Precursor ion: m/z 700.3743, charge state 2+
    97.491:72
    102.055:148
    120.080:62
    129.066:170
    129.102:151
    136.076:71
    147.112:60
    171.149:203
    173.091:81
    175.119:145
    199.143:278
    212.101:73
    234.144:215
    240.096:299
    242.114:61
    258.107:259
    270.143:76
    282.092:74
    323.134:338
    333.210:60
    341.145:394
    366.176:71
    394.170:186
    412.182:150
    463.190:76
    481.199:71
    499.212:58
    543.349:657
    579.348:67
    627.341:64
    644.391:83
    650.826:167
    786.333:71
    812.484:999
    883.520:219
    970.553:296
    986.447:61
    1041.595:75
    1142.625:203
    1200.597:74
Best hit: EQTASAPATPLVSK
Estimated probability: 0.99
Calculated mass: 1398.7355 Da
Precursor mass error: -1.0 ppm
Matched intensity: 64%
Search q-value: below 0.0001
Identified fragments: a1 102.055, y1-18 129.102, y1 147.112, TA internal 173.091, y2 234.144, b2-18 240.096, b2 258.107, PAT internal 270.143, y3 333.210, b3-18 341.145, b4-18 412.182, b5-18 499.212, y5 543.349, PATPLV internal 579.348, y13-17^2+ 627.341, y6 644.391, y8 812.484, y9 883.520, y10 970.553, y11 1041.595

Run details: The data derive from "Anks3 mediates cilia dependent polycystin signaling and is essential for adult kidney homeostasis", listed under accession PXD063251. The sample material stems from Mus musculus. The study asks how Anks3 mediates cilia-dependent polycystin signaling in the kidney. Anks3 was immunoprecipitated from primary kidney cell cultures of an inducible Pkd1 conditional mouse line, with (Pkd1 knockout) or without (wild type) in vitro doxycycline induction, three mice each. The Anks3 interactors and phosphorylation changes were compared by label-free proteomics. Recorded for this sample: strain: Pkd1 flox/flox; Pax8rtTA; TetOCre; material: primary kidney cell culture; extract: anti-Anks3 immunoprecipitate, 75 kDa gel band. Peptides were generated by digestion with trypsin. Run on Q Exactive Plus.